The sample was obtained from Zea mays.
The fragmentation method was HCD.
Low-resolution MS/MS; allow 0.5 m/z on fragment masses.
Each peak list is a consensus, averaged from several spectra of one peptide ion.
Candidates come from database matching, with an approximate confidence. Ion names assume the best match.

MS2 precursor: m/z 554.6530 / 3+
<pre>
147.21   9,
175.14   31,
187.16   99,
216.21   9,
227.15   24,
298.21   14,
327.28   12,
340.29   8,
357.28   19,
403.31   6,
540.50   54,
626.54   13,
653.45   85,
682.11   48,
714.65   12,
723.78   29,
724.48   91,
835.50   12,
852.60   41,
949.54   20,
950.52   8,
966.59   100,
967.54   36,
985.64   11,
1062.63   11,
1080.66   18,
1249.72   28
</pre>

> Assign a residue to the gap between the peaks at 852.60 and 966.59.
Observed 113.99, residue mass 114.04, matched to asparagine (N).

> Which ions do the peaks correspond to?
- y1 +R, 175.14
- y5, 653.45
- y5++, 327.28
- y6 +A, 724.48
- y7 +Q, 852.60
- y8 +N, 966.59
- y9++ +L, 540.50
- y11 +GL, 1249.72
- y12++ +L, 682.11
- y7-NH3, 835.50
- y8-NH3, 949.54
- y9-NH3, 1062.63
- y13-H2O++, 723.78
- y8-NH3 isotope, 950.52
- y8 isotope, 967.54

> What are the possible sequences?
VVTLGLLNQAHNLNR (high)

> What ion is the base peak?
The ion y8 gives the peak at m/z 966.59; it corresponds to the last 8 residues (NQAHNLNR), charge 1+.

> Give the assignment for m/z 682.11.
The ion y12++ gives the peak at m/z 682.11; it corresponds to the last 12 residues (LGLLNQAHNLNR), charge 2+.

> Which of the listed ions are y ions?
y1, y5, y6, y7, y8, y9, y11 and y12.